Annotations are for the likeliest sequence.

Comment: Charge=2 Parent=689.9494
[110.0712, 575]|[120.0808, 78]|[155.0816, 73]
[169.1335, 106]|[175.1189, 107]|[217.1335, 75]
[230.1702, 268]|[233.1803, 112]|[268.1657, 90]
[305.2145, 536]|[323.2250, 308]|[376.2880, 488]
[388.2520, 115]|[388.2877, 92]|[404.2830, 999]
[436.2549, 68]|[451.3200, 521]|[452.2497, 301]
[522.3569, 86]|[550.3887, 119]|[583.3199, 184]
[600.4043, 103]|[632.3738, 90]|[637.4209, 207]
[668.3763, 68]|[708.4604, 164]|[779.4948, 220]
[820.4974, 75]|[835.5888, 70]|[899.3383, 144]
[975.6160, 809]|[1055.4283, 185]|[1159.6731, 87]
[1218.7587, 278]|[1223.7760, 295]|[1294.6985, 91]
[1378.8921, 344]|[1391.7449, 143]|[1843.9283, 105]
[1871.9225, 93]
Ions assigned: {"404.2830": "b1", "975.6160": "y7", "305.2145": "cleaved tag", "451.3200": "y1", "376.2880": "a1", "1378.8921": "precursor", "779.4948": "y5", "637.4209": "y3", "708.4604": "y4", "550.3887": "y2", "600.4043": "b3", "268.1657": "int. PVA"}
First choice: [TMTpro]-VPVAASVK[TMTpro] - very strong, 99%
Theoretical neutral mass: 1377.8841 Da
Precursor error: +0.1 ppm
Intensity explained: 52%
Bonds covered: 6 of 7
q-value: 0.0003
Protein match: Rap guanine nucleotide exchange factor 4 (Rapgef4, Q9Z1C7)
Residues: 111-118

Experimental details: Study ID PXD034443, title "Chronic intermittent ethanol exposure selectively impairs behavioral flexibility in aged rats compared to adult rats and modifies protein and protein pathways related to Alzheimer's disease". organism=Rattus norvegicus. The sample: material: hippocampus; time: young adult (8 weeks old at start); tmt mix: ethanol gavage and water gavage rats; fraction: 15. Cleaved with trypsin. For these measurements the instrument was Q Exactive HF.